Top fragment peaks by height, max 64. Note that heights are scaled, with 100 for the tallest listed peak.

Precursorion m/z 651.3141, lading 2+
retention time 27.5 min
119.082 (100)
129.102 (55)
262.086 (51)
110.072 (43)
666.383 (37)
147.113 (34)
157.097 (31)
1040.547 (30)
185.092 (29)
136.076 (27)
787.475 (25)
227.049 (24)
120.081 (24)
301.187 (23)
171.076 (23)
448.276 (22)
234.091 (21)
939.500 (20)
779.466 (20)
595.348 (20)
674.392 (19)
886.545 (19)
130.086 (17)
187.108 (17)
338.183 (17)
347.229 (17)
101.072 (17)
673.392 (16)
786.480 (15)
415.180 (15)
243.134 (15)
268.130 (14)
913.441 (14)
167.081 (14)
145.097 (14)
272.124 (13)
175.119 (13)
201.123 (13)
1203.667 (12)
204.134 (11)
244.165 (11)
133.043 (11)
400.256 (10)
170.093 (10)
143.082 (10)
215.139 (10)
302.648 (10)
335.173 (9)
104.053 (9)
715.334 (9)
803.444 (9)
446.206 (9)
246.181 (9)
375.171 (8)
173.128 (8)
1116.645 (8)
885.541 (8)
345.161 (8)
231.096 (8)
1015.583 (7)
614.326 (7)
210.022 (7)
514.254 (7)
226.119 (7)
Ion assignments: {"y1": 147.113, "y2": 246.181, "y3": 347.229, "y4": 448.276, "y5": 595.348, "y6": 666.383, "y7": 779.466, "y8": 939.500, "y9": 1040.547, "b2": 262.086, "y1-H2O": 129.102, "y1-NH3": 130.086, "a2": 234.091, "C(cam)LA internal": 345.161, "TC(cam)L internal": 375.171, "TC(cam)LA internal": 446.206, "immonium F": 120.081, "immonium C(cam)": 133.043}
ID: TC(cam)TC(cam)LAFTTVK
Certainty: 99%
Modified residues: carbamidomethylation on C2 and carbamidomethylation on C4 | Calculated monoisotopic mass: 1300.6155 Da | Precursor error: -1.5 ppm | Bond coverage: 9 of 10 | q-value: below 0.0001 | Protein match: 60S ribosomal protein L7a (EmuJ_000887400, A0A068YD67) | Protein positions: 229-239 | Measured neutral mass: 1300.614 Da | Order taken from the database: T1-C2

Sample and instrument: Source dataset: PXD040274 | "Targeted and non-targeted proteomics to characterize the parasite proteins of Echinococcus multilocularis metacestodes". Taxonomy: Echinococcus multilocularis. The sample: material: metacestode vesicle tissue; method: nanoLC C18, Q Exactive, data-dependent label-free. Protein cleavage by trypsin. The peptide ions were fragmented by HCD.